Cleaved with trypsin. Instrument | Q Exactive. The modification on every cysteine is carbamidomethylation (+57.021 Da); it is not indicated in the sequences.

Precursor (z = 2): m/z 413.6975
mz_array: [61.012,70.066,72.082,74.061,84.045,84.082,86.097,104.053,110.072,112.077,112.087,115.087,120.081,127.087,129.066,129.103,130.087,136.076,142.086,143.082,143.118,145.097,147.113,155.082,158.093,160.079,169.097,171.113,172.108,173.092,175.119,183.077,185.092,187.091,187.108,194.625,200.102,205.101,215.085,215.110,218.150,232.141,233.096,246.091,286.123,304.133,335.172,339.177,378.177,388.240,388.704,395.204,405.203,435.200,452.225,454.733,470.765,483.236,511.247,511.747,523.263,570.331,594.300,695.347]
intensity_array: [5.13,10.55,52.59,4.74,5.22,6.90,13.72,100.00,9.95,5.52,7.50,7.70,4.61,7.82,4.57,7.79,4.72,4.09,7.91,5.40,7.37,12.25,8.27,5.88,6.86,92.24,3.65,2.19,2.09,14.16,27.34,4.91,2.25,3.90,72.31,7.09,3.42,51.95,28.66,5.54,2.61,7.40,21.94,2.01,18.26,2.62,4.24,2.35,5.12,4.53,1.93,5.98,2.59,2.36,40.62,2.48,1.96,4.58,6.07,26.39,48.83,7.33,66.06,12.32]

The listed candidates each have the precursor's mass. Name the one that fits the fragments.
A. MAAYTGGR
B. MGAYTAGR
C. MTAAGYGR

Candidate C.

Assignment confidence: confident
Fragment assignments: 74.06 = Imm-T, 104.05 = Imm-M, 112.09 = Imm-R-17, 115.09 = int. AA-28, 129.07 = int. AG, 136.08 = Imm-Y, 143.08 = int. AA, 145.10 = int. TA-28, 155.08 = int. TA-18, 158.09 = y1-17, 173.09 = int. TA, 175.12 = y1, 200.10 = int. AAG, 205.10 = a2, 215.09 = b2-18, 232.14 = y2, 233.10 = b2, 286.12 = b3-18, 304.13 = b3, 378.18 = y3-17, 395.20 = y3, 435.20 = y4-17, 452.23 = y4, 523.26 = y5, 594.30 = y6, 695.35 = y7